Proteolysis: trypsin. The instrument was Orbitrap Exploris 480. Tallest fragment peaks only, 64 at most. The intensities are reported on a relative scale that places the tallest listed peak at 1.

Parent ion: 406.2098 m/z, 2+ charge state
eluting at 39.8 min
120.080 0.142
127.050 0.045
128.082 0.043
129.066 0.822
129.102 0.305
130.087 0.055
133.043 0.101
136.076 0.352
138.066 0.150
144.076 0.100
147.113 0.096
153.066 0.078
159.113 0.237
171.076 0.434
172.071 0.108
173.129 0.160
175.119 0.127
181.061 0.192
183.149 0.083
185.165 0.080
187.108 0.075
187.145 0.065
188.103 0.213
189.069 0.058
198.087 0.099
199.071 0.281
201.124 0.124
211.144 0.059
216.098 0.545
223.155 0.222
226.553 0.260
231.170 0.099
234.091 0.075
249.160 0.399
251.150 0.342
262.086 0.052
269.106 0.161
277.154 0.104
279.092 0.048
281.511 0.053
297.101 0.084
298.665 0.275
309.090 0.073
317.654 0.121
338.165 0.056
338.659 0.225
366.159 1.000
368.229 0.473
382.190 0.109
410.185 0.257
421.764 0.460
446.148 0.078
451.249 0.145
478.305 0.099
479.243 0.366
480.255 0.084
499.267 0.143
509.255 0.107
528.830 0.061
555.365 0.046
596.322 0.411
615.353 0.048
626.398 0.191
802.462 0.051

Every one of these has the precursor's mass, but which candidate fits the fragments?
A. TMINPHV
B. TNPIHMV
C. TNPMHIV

Choice C, TNPMHIV.

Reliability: 95%
Annotation: y2+ = 231.17, y3+ = 368.23, y4+ = 499.27, y5+ = 596.32, y5++ = 298.67, b2+ = 216.10, b2-H2O+ = 198.09, b2-NH3+ = 199.07, a2+ = 188.10, internal PMH = 366.16, internal MHI = 382.19, internal PMHI = 479.24